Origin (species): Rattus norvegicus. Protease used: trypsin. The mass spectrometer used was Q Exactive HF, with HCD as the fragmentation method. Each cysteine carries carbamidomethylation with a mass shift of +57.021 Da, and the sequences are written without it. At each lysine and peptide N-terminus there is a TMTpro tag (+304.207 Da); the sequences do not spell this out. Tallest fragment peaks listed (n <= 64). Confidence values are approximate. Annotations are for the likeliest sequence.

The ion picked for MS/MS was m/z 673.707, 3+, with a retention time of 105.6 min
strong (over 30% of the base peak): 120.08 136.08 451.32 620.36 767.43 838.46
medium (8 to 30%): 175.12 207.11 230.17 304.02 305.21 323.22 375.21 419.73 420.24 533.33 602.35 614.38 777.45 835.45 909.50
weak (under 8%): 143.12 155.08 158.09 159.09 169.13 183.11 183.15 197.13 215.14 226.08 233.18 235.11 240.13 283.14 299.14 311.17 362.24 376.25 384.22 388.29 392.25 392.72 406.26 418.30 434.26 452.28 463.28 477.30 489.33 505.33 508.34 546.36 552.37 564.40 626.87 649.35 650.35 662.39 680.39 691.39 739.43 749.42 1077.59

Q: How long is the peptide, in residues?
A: Peptide length = 12 residues.

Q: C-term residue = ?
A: Lysine, i.e. K.

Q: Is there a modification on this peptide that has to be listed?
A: The answer is no.

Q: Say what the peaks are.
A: 120.08 = immonium F; 136.08 = immonium Y; 207.11 = SF-CO internal; 235.11 = SF internal; 305.21 = intact tag; 392.25 = a1; 420.24 = b1; 451.32 = y1; 505.33 = a2; 533.33 = b2; 602.35 = b3-H2O; 614.38 = y2; 620.36 = b3; 739.43 = a4; 749.42 = b4-H2O; 767.43 = b4; 777.45 = y3; 838.46 = b5; 909.50 = b6; 1077.59 = b8-H2O

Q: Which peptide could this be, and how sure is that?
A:
- DLSFAAVSFYYK (99%)

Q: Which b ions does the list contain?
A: b1, b2, b3, b4, b5 and b6.

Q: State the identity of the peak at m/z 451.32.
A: m/z: 451.32 | Ion: y1 | Description: the last residue (K), charge 1+

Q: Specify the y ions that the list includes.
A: y1, y2 and y3.

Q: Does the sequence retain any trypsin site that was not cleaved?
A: No, none.